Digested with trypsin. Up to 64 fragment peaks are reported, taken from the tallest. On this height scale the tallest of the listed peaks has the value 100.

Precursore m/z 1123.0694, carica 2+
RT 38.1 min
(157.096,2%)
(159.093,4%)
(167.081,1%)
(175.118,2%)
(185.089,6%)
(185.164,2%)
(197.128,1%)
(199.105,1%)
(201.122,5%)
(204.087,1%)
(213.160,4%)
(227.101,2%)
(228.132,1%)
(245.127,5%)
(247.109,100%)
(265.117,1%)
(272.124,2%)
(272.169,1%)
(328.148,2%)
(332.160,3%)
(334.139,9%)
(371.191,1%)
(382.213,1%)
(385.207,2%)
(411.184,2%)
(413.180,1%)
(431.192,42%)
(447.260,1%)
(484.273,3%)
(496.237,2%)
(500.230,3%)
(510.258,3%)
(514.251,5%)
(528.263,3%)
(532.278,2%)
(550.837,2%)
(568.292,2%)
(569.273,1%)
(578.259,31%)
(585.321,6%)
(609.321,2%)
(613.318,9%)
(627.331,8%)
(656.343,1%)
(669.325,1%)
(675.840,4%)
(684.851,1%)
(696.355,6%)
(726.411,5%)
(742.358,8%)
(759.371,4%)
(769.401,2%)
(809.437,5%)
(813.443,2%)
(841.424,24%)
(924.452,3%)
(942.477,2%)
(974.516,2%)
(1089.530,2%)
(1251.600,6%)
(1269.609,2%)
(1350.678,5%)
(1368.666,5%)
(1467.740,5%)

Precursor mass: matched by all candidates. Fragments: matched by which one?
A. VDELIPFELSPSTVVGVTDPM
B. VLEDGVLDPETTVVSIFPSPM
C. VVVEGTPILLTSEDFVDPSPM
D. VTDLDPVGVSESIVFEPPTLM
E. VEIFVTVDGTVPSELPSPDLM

B, VLEDGVLDPETTVVSIFPSPM. Looking at matched b and y ions, we get 1 for A, 12 for B, 5 for C, 1 for D and 0 for E.

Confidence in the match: 99%
Fragment annotation:
247.109 → y2
334.139 → y3
431.192 → y4
578.259 → y5
213.160 → b2
514.251 → b5
613.318 → b6
726.411 → b7
841.424 → b8
1269.609 → b12
1368.666 → b13
1467.740 → b14
413.180 → y4-H2O
496.237 → b5-H2O
1251.600 → b12-H2O
1350.678 → b13-H2O
185.164 → a2
585.321 → a6
157.096 → GV internal
167.081 → PS-H2O internal
185.089 → PS internal
199.105 → PE-CO internal
201.122 → TV internal
227.101 → PE internal
245.127 → FP internal
272.124 → DGV internal
328.148 → PET internal
332.160 → FPS internal
385.207 → DGVL internal
447.260 → VSIF internal
528.263 → PETTV internal
627.331 → PETTVV internal